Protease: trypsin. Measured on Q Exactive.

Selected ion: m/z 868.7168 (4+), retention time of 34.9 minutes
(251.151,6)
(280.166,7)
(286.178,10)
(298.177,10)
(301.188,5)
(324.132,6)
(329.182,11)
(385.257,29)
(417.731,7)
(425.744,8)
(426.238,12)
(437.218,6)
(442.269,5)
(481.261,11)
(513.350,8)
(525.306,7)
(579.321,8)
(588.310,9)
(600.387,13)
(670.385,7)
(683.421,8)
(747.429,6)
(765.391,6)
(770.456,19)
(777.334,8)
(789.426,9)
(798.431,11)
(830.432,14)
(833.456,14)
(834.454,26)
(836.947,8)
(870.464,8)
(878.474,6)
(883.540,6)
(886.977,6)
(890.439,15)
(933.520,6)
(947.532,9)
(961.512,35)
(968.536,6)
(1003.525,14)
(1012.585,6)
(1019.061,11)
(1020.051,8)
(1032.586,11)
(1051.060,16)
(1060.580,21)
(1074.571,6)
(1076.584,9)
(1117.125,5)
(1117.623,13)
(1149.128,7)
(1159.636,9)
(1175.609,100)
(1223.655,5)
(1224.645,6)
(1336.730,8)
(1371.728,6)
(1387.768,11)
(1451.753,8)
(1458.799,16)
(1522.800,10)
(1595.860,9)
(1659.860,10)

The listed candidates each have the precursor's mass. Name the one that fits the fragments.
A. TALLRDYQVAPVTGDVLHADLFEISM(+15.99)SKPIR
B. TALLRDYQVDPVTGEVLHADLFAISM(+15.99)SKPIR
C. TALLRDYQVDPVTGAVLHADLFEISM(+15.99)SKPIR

TALLRDYQVDPVTGAVLHADLFEISM(+15.99)SKPIR, listed as C. b and y ions matched: 21 for A, 19 for B and 26 for C.

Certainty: 99%
Peak annotations:
* 251.151 = internal-LH
* 280.166 = internal-PVT-H2O
* 286.178 = b3
* 298.177 = internal-PVT
* 324.132 = internal-HAD
* 329.182 = internal-VTGA
* 385.257 = y3
* 417.731 = y7++
* 426.238 = internal-PVTGA
* 437.218 = internal-LHAD
* 481.261 = b8++
* 513.350 = y4
* 525.306 = internal-PVTGAV
* 588.310 = b10++
* 600.387 = y5
* 670.385 = b6
* 683.421 = y6-CH4SO
* 747.429 = y6
* 770.456 = y7-CH4SO
* 798.431 = y14-CH4SO++
* 830.432 = y14++
* 833.456 = b7
* 834.454 = y7
* 878.474 = y15-NH3++
* 883.540 = y8-CH4SO
* 886.977 = y15++
* 933.520 = a8
* 947.532 = y8
* 961.512 = b8
* 1012.585 = y9-CH4SO
* 1019.061 = y19-CH4SO++
* 1032.586 = a9
* 1051.060 = y19++
* 1060.580 = b9
* 1076.584 = y9
* 1117.125 = y21-CH4SO++
* 1117.623 = y21-CH4SO++ iso1
* 1149.128 = y21++
* 1175.609 = b10
* 1223.655 = y10
* 1336.730 = y11
* 1371.728 = b12
* 1387.768 = y12-CH4SO
* 1451.753 = y12
* 1458.799 = y13-CH4SO
* 1522.800 = y13
* 1595.860 = y14-CH4SO
* 1659.860 = y14